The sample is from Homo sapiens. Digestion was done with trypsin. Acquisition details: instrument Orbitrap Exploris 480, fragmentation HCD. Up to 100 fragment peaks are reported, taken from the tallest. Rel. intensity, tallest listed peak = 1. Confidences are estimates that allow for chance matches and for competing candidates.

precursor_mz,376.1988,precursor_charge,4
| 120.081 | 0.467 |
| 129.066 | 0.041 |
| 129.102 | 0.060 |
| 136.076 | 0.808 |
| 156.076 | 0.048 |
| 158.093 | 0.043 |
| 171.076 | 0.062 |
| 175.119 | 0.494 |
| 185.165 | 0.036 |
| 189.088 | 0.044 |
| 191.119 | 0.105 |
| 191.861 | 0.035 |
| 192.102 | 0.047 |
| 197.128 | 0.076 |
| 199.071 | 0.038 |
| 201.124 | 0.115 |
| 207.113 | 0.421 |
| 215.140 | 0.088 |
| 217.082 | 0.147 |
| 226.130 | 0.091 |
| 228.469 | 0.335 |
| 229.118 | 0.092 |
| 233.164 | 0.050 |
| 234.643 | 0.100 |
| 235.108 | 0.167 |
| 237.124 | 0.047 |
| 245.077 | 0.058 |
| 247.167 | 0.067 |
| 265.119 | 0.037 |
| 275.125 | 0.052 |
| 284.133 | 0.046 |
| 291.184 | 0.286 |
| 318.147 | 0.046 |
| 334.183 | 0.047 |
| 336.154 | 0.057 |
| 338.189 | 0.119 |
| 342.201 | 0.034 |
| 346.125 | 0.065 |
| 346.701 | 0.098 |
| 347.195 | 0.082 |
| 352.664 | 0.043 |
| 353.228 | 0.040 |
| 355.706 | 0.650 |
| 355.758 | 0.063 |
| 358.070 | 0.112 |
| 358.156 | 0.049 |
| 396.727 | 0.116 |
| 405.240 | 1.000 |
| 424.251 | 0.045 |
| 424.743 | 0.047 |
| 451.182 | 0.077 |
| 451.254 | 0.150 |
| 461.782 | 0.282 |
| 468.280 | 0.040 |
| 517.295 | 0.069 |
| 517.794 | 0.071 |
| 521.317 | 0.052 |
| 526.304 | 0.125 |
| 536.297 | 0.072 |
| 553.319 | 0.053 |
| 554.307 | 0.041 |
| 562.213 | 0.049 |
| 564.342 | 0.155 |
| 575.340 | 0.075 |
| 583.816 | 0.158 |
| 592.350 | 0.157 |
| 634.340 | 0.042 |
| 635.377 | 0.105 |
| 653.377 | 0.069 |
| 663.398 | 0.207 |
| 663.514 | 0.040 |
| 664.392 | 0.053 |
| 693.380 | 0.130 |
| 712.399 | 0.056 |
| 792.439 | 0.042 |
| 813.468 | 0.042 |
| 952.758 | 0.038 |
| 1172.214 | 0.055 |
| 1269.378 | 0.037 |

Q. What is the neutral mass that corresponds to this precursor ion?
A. 1500.766 Da, where the mass equals 4 times (m/z − 1.00728).

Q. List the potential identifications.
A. AYTDELVELHRR (prob. 0.99)

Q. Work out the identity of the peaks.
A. y6^2 405.24, immonium Y 136.08, y5^2 355.71, y1 175.12, a2 207.11, y4^2 291.18, y7^2 461.78, b2 235.11, y9^2 583.82, y3-NH3 451.25, int TD 217.08, y5-NH3 693.38, y8^2 526.30, y6-NH3^2 396.73, int VE-CO 201.12, y3^2 234.64, y5-H2O^2 346.70, int VE 229.12, y3-NH3^2 226.13, y5-NH3^2 347.20, b4 451.18, y8-NH3^2 517.79, y8-H2O^2 517.30, int TDE 346.13, int DE 245.08, b3 336.15, b5-H2O 562.21, int YT-CO 237.12, b3-H2O 318.15, int TD-CO 189.09, y1-NH3 158.09, y10^2 634.34, y6-NH3 792.44, y3 468.28, int TD-H2O 199.07, int YT 265.12, int ELV 342.20

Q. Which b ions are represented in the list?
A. b2, b3 and b4.

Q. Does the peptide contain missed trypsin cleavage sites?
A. 1 missed, following R11.

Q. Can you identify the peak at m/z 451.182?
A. Ion b4 is the peak at m/z 451.182: the first 4 residues (AYTD), charge 1+.